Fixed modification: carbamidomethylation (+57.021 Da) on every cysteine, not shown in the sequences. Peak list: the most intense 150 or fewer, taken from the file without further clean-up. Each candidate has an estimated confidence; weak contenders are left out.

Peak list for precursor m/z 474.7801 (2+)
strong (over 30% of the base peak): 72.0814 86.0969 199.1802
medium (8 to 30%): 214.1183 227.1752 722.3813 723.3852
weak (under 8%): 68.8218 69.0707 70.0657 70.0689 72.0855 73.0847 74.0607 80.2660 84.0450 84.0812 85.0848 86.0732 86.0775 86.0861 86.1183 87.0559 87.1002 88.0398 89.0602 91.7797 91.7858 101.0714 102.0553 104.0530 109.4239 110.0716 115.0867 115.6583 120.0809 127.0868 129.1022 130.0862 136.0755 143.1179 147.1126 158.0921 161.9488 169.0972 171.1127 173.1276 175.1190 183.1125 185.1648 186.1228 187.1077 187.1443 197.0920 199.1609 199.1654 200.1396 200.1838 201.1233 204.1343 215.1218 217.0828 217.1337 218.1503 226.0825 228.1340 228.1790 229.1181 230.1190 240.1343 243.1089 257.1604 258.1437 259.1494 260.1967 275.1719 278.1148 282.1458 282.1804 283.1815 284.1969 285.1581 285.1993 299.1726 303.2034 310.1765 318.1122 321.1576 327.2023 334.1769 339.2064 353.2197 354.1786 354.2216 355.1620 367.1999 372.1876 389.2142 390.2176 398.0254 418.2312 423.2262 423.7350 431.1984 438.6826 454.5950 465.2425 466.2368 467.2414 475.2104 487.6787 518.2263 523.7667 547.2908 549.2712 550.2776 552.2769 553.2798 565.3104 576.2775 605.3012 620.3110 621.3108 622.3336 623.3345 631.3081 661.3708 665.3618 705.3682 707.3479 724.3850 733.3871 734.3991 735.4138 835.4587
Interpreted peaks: 86.0969 L/I immonium, 199.1802 a2, 722.3813 y6, 723.3852 y6 isotope, 227.1752 b2, 200.1838 a2 isotope, 136.0755 Y immonium, 143.1179 int. IG-CO, 389.2142 y3, 552.2769 y4, 129.1022 y1-H2O, 87.1002 L/I immonium isotope, 147.1126 y1, 84.0812 K-NH3 immonium, 258.1437 y2-NH3, 284.1969 b3, 372.1876 y3-NH3, 275.1719 y2, 553.2798 y4 isotope, 278.1148 int. YN, 130.0862 y1-NH3, 101.0714 Q immonium, 334.1769 int. GLY, 835.4587 y7, 171.1127 int. IG, 84.0450 Q-NH3 immonium, 724.3850 y6 2nd isotope, 285.1993 b3 isotope, 228.1790 b2 isotope, 257.1604 y2-H2O, 259.1494 y2-NH3 isotope, 665.3618 y5, 390.2176 y3 isotope, 243.1089 int. NQ, 87.0559 N immonium, 85.0848 K-NH3 immonium isotope
Leading candidate: LIGLYNQK, probability 0.99
PTMs: none
Chemical formula: C44H73N11O12
Mass error: +1.7 ppm
Intensity explained: 55%
Bond coverage: 7 of 7
Neutral mass: 947.546 Da
Apparently also in the isolation window: VNLAMDVGK, charge 2, m/z 473.76; its peaks: 204.1343 y2, 214.1183 b2, 303.2034 y3, 327.2023 b3, 418.2312 y4, 549.2712 y5, 620.3110 y6, 733.3871 y7

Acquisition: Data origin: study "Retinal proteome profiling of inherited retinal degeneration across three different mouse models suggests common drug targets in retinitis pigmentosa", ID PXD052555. Species: Mus musculus. Recorded for this sample: material: retina; genotype: wild type; health: healthy; time: postnatal day 38; setting: dark rearing to postnatal day 28, then cyclic light rearing for 9 days; sex: female. Enzyme: trypsin. Fragmentation was carried out by HCD, with Q Exactive as the instrument.